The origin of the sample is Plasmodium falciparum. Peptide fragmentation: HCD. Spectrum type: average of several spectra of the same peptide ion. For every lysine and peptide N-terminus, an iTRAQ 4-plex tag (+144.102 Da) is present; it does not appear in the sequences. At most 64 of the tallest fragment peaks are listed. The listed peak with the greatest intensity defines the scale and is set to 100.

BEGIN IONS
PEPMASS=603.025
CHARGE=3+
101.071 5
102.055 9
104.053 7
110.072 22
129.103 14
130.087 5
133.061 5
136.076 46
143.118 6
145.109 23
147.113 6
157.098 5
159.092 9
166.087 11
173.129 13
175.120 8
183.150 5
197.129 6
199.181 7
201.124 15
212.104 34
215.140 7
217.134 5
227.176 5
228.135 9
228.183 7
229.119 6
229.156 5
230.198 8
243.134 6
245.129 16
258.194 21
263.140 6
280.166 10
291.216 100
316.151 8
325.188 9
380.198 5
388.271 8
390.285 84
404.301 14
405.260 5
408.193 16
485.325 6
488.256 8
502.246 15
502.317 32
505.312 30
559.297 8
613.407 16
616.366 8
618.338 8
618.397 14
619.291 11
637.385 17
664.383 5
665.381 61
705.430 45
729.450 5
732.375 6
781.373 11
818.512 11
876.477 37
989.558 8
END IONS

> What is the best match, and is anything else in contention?
- IPFYPNLLSLDVK (confidence 99%)

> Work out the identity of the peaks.
136.076: immonium Y
145.109: tag ion
173.129: internal-LS-CO
199.181: internal-LL-CO
201.124: internal-LS
212.104: internal-PN
217.134: internal-PF-CO
227.176: internal-LL
228.135: internal-NL
229.119: internal-LD
230.198: a1
245.129: internal-PF
258.194: b1
291.216: y1
316.151: internal-SLD
325.188: internal-PNL
390.285: y2
408.193: internal-PFY
488.256: internal-YPNL
502.317: b3
505.312: y3
618.397: y4
619.291: internal-PFYPN
637.385: a4
665.381: b4
705.430: y5
732.375: internal-PFYPNL
818.512: y6
876.477: b6
989.558: b7